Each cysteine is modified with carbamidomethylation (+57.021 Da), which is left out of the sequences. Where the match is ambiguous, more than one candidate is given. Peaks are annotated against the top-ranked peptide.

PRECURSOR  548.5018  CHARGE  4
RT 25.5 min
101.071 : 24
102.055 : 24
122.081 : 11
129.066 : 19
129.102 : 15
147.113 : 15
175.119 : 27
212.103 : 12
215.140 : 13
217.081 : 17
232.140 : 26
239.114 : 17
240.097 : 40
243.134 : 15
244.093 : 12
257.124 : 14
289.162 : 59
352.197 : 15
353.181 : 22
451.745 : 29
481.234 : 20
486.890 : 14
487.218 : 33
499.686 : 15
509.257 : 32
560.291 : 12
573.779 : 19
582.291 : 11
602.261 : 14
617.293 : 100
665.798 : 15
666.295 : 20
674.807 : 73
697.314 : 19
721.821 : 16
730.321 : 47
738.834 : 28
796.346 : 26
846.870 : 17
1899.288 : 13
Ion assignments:
175.12	y1 +R
289.16	y2 +N
560.29	y4 +RD
451.75	y7^2 +VKD
509.26	y8^2 +D
573.78	y9^2 +E
617.29	y10^2 +S
674.81	y11^2 +D
738.83	y12^2 +Q
796.35	y13^2 +D
846.87	y14^2 +T
257.12	b2 +QQ
665.80	y11-H2O^2
666.30	y11-NH3^2
730.32	y12-NH3^2
239.11	b2-H2O
240.10	b2-NH3
352.20	b3-H2O
353.18	b3-NH3
582.29	b5-H2O
697.31	b6-H2O
101.07	a1
215.14	int. IE-CO
217.08	int. TD
243.13	int. IE
244.09	int. DQ
102.06	imm(E)
Hits: {"QQIETDQDSEDVKDRDNR": 0.99}
Chemical formula: C85H139N29O39 | Calculated mass: 2189.9785 Da | Precursor mass error: -0.2 ppm | Bond coverage: 12 of 17 | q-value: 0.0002 | Precursor neutral mass: 2189.978 Da | Order not shown by the fragments: I3-E4, V12-D14, R15-D16

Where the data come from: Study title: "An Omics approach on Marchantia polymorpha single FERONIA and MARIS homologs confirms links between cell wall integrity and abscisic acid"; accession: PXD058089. Sampled organism(s): Marchantia polymorpha. Conditions of this sample: run type: fraction series; material: thallus with rhizoids; pooled conditions: Tak-1, Tak-2, Mpfer-1, Mpmri-1; extract: strong cation exchange fractionation; fraction: SCX fraction 6. Digestion: trypsin. Instrument used: Q Exactive Plus. Fragmentation used: HCD.